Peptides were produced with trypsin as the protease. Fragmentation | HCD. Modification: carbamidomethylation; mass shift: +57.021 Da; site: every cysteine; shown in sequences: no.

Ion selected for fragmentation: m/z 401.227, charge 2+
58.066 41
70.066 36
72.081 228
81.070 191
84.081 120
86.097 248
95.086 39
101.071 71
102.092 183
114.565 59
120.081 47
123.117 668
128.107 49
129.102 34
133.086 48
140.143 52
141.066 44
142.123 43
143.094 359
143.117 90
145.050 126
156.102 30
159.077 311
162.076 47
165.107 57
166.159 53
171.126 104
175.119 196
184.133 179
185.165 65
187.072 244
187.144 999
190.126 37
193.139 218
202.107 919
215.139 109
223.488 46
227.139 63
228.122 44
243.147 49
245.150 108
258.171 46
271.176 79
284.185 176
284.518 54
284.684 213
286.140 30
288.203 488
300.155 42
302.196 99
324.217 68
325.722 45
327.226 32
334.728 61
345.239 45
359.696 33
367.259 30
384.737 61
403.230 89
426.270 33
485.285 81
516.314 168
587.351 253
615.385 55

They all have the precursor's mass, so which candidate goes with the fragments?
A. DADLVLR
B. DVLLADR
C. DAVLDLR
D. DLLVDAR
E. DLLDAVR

C
Number of matched b and y ions: 4 for A, 2 for B, 7 for C, 1 for D and 1 for E.

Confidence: 98%
Fragment matches:
175.119	y1
288.203	y2
403.230	y3
516.314	y4
615.385	y5
187.072	b2
286.140	b3
271.176	y2-NH3
159.077	a2
72.081	immonium V
86.097	immonium L/I